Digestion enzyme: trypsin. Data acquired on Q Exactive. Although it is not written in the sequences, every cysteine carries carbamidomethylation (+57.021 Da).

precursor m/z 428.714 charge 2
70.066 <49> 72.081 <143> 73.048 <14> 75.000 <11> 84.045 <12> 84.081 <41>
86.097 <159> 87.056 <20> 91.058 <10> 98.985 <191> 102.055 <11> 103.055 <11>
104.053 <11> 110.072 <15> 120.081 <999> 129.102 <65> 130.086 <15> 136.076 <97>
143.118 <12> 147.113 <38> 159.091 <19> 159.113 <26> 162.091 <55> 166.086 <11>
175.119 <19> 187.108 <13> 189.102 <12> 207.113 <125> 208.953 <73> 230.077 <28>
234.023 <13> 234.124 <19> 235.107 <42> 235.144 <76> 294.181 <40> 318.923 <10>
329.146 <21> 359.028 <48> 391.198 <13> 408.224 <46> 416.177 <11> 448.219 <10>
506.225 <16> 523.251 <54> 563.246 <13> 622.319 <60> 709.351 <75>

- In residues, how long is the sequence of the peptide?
  Number of residues: 7.

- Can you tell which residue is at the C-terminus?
  Lysine [K].

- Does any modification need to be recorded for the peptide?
  Modifications to report: none.

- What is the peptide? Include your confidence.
  FSVDNFK
Assignment confidence: 99%

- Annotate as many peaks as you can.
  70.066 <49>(n/a) 72.081 <143>(imm. V) 73.048 <14>(n/a) 75.000 <11>(n/a) 84.045 <12>(n/a) 84.081 <41>(imm. K-NH3)
86.097 <159>(n/a) 87.056 <20>(imm. N) 91.058 <10>(n/a) 98.985 <191>(n/a) 102.055 <11>(n/a) 103.055 <11>(n/a)
104.053 <11>(n/a) 110.072 <15>(n/a) 120.081 <999>(imm. F) 129.102 <65>(y1-H2O) 130.086 <15>(y1-NH3) 136.076 <97>(n/a)
143.118 <12>(n/a) 147.113 <38>(y1) 159.091 <19>(n/a) 159.113 <26>(SV-CO internal) 162.091 <55>(n/a) 166.086 <11>(n/a)
175.119 <19>(n/a) 187.108 <13>(SV internal) 189.102 <12>(n/a) 207.113 <125>(a2) 208.953 <73>(n/a) 230.077 <28>(DN internal)
234.023 <13>(n/a) 234.124 <19>(n/a) 235.107 <42>(b2) 235.144 <76>(n/a) 294.181 <40>(y2) 318.923 <10>(n/a)
329.146 <21>(VDN internal) 359.028 <48>(n/a) 391.198 <13>(y3-NH3) 408.224 <46>(y3) 416.177 <11>(SVDN internal) 448.219 <10>(n/a)
506.225 <16>(y4-NH3) 523.251 <54>(y4) 563.246 <13>(b5) 622.319 <60>(y5) 709.351 <75>(y6)

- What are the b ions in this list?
  b2 and b5.

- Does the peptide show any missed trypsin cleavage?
  Count: 0.

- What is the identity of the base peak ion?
  That peak, m/z 120.081, is imm. F: the immonium ion of phenylalanine.

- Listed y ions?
  y1, y2, y3, y4, y5 and y6.